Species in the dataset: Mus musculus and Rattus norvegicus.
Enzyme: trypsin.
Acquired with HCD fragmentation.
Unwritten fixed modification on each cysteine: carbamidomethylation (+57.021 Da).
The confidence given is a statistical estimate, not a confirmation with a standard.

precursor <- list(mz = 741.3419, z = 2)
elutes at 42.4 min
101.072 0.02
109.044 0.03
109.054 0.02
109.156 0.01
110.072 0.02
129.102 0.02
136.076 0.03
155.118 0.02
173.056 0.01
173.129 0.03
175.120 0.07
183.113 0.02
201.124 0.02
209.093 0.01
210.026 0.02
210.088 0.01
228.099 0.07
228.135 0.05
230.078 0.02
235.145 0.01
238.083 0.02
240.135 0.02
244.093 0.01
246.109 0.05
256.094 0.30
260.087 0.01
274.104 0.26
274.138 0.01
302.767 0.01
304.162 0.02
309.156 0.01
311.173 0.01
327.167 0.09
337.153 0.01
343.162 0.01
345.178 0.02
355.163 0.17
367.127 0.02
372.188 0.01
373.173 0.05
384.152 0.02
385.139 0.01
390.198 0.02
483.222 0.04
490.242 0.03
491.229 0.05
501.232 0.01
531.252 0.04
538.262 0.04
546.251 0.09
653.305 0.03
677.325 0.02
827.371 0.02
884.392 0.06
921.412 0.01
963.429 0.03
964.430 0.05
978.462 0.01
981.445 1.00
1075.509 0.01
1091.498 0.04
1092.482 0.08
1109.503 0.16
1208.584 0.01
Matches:
1. DGTVQPGSSYWER (secure)
Mods: none
Chemical formula: C64H92N18O23
Monoisotopic mass: 1480.6583 Da
Explained intensity: 79%
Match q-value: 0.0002
From protein: Immunoglobulin superfamily member 3 (Igsf3, A0A8I6AJX2)
Position in protein: 486-498
Measured neutral mass: 1480.669 Da
Residues whose order the peaks leave open: D1-G2
Fragment annotation:
ion	m/z
imm. Q	101.072
imm. Y	136.076
b2+	173.056
TV-CO internal	173.129
y1+	175.120
TV-H2O internal	183.113
TV internal	201.124
VQ internal	228.135
a3+	246.109
b3-H2O+	256.094
b3+	274.104
y2+	304.162
a4+	345.178
b4-H2O+	355.163
b4+	373.173
b5-H2O+	483.222
y3+	490.242
y8++	491.229
b5+	501.232
y9-H2O++	546.251
y4+	653.305
y6+	827.371
y7+	884.392
y8-H2O+	963.429
y8+	981.445
y9-H2O+	1091.498
y9-NH3+	1092.482
y9+	1109.503
y10+	1208.584